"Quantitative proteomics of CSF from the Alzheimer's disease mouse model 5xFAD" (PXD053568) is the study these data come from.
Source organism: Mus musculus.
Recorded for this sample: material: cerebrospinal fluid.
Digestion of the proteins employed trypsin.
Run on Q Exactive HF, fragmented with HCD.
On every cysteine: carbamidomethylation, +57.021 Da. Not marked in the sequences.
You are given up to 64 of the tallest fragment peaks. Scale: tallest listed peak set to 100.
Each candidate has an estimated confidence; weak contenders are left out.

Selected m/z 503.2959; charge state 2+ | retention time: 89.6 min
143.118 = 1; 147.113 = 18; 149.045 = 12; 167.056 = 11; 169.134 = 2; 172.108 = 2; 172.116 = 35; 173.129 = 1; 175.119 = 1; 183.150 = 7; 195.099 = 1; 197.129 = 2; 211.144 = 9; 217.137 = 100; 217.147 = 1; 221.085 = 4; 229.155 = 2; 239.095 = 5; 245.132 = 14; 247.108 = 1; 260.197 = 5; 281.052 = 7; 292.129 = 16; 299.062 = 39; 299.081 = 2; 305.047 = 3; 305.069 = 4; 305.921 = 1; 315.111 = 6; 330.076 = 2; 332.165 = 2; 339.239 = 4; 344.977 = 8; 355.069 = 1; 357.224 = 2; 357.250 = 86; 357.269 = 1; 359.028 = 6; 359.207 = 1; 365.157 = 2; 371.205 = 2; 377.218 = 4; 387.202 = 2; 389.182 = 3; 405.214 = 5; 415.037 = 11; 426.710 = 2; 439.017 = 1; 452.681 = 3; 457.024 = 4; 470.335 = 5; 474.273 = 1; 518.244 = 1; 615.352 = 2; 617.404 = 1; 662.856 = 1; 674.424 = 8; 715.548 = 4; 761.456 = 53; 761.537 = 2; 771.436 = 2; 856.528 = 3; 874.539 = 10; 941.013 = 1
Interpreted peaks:
147.11	y1
260.20	y2
357.25	y3
470.34	y4
617.40	y5
674.42	y6
761.46	y7
874.54	y8
245.13	b2
332.17	b3
389.18	b4
339.24	y3-H2O
856.53	y8-H2O
518.24	b5-H2O
217.14	a2
183.15	internal IP-CO
211.14	internal IP
292.13	internal SGF
405.21	internal LSGF
Candidates, best first: {"MLSGFIPLK": "confident, 99%"}
Chemical formula: C48H80N10O11S; Precursor mass error: +4.3 ppm; Intensity explained: 62%; Bonds covered: 8 of 8; Precursor neutral mass: 1004.577 Da